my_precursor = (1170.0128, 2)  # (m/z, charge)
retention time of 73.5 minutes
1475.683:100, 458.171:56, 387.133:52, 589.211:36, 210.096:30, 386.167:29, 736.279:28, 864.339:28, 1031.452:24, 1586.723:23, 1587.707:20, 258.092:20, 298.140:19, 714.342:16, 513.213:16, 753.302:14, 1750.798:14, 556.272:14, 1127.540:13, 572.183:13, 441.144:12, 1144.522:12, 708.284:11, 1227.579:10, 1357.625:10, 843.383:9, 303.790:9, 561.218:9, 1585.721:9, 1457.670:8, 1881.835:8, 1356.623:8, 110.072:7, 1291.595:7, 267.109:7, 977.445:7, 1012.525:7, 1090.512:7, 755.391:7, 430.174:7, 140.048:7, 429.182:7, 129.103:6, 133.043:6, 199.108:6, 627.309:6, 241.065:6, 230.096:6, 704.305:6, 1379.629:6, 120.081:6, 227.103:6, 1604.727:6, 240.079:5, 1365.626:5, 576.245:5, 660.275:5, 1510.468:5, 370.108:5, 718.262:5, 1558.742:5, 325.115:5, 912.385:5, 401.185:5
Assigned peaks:
y3 +HET 386.167
y5 +GI 556.272
y6 +A 627.309
y7 +S 714.342
y8 +E 843.383
y10 +GM 1031.452
y11 +L 1144.522
y12 +F 1291.595
y14 +PS 1475.683
y16 +FQ 1750.798
y17 +M 1881.835
b2 +C(+57.02)P 258.092
b3 +E 387.133
b4 +A 458.171
b5 +M 589.211
b6 +F 736.279
b7 +Q 864.339
y14-18 1457.670
y15-18 1585.721
y15-17 1586.723
b2-18 240.079
b6-18 718.262
a1 133.043
a2 230.096
a4 430.174
a5 561.218
a6 708.284
internal-PE-28 199.108
internal-PE 227.103
internal-HE 267.109
internal-PEA 298.140
internal-PEAM 429.182
internal-PEAMF 576.245
internal-PEAMFQ 704.305
H immonium 110.072
F immonium 120.081
Peptide matches:
- C(+57.02)PEAMFQPSFLGMESAGIHET (99%)
Modified residues: carbamidomethylation on C1
Precursor mass error: +1.8 ppm
Matched intensity: 71%
Bond coverage: 14 of 20
Order not shown by the fragments: C1-P2, P8-S9, G12-M13, G17-I18, H19-T21

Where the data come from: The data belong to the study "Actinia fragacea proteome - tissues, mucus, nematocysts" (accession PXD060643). The sample originates from Actinia fragacea. Sample details: extract: SDT buffer protein extract, trypsin digest. The proteins were cleaved with trypsin. Data were collected with HCD fragmentation on Q Exactive HF.